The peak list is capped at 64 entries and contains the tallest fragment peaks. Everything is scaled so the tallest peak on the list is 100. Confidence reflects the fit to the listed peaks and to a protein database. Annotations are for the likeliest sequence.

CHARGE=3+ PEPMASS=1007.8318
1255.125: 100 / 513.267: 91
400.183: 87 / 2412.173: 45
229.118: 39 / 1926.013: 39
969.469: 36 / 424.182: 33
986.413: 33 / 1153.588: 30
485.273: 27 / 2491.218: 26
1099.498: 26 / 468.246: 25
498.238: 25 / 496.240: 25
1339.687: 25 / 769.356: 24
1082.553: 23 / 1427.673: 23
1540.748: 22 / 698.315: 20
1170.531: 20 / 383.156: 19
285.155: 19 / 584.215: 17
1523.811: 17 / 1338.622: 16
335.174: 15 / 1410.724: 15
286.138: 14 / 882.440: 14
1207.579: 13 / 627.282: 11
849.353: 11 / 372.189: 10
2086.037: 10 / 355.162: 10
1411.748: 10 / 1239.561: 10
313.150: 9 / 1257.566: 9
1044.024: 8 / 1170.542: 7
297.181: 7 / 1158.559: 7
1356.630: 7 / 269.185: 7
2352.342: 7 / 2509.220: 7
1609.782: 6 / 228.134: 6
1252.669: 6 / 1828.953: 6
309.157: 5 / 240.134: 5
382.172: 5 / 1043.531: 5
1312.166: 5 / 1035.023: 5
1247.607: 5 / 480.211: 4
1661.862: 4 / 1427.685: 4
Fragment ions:
mz,ion
335.174,y(3) +GMK
498.238,y(4) +Y
627.282,y(5) +E
698.315,y(6) +A
769.356,y(7) +A
882.440,y(8) +L
969.469,y(9) +S
1082.553,y(10) +L
1153.588,y(11) +A
1252.669,y(12) +V
1339.687,y(13) +S
1410.724,y(14) +A
1523.811,y(15) +L
1828.953,y(18) +PAH
1926.013,y(19) +P
2086.037,y(20) +C[Carbamidomethyl]
1043.531,y(20)^2
2412.173,y(23) +PND
2509.220,y(24) +P
1255.125,y(24)^2
229.118,b(2) +DL
286.138,b(3) +G
400.183,b(4) +N
513.267,b(5) +L
1035.023,y(20)-NH3^2
2491.218,y(24)-H2O
382.172,b(4)-H2O
383.156,b(4)-NH3
496.240,b(5)-NH3
372.189,a(4)
485.273,a(5)
228.134,int(NL)
285.155,int(LGN)
309.157,int(PPN)
424.182,int(PPND)
584.215,int(PPNDC[Carbamidomethyl])
1044.024,y(20)^2 isotope
First choice: DLGNLPPNDC[Carbamidomethyl]PPAHLASVALSLAAEYGMK
ID confidence: 0.99
Molecular formula: C132H209N35O42S2
Matched intensity: 75%
Species: Nitrososphaera viennensis
Neutral mass: 3020.474 Da
Residues whose order the peaks leave open: D1-L2, P7-D9, P12-H14, G27-K29

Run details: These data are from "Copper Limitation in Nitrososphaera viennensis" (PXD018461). The origin of the sample is Nitrososphaera viennensis EN76. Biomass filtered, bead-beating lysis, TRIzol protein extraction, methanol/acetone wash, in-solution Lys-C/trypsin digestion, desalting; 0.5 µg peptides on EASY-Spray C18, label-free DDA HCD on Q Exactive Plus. Conditions of this sample: strain: EN76; material: cells; treatment: copper limitation (TETA chelator); time: 13 days; extract: TRIzol protein extract. Protease for the digest: trypsin. The instrument used was Q Exactive Plus. Processing: isotope clusters collapsed and converted to charge 1; other peaks left as measured.